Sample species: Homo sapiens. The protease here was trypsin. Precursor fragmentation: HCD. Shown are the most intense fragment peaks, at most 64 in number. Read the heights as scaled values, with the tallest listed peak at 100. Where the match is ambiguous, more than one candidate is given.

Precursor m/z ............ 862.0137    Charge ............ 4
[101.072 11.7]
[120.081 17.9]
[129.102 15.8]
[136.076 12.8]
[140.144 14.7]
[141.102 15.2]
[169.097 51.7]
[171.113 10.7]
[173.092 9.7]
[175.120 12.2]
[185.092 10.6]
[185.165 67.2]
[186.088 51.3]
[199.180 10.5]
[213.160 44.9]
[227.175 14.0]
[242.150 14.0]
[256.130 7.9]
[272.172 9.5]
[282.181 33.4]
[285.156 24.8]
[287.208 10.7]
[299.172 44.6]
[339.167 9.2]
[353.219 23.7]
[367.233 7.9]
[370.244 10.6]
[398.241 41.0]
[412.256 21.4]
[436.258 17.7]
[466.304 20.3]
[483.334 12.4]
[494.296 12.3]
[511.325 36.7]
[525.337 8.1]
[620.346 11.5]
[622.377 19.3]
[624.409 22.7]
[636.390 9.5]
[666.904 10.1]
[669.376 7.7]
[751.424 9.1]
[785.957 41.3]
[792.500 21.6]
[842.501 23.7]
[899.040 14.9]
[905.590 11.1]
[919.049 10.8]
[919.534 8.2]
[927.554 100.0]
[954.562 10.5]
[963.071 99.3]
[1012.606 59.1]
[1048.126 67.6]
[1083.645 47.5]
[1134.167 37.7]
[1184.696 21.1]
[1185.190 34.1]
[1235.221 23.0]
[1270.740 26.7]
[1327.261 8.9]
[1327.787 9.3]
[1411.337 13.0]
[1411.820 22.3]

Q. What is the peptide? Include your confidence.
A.
1. IVGQIIPAIATTTAAVAGLLGLELYKVVSGPRPR (prob. 99%)

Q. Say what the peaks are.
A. 175.12 -> y1+, 272.17 -> y2+, 669.38 -> y6+, 636.39 -> y11++, 785.96 -> y14++, 842.50 -> y15++, 899.04 -> y16++, 927.55 -> y17++, 963.07 -> y18++, 1012.61 -> y19++, 1048.13 -> y20++, 1083.65 -> y21++, 1134.17 -> y22++, 1184.70 -> y23++, 1235.22 -> y24++, 1270.74 -> y25++, 213.16 -> b2+, 398.24 -> b4+, 511.33 -> b5+, 624.41 -> b6+, 792.50 -> b8+, 905.59 -> b9+, 751.42 -> y7-NH3+, 954.56 -> y18-NH3++, 494.30 -> b5-NH3+, 185.17 -> a2+, 370.24 -> a4+, 483.33 -> a5+, 141.10 -> internal-PA-CO, 169.10 -> internal-PA, 171.11 -> internal-AV, 173.09 -> internal-AT, 186.09 -> internal-GQ, 199.18 -> internal-II-CO, 227.18 -> internal-II, 242.15 -> internal-QI, 282.18 -> internal-IPA, 285.16 -> internal-VGQ, 299.17 -> internal-GQI, 353.22 -> internal-PAIA, 412.26 -> internal-GQII, 101.07 -> immonium Q, 136.08 -> immonium Y, 1185.19 -> y23++ iso1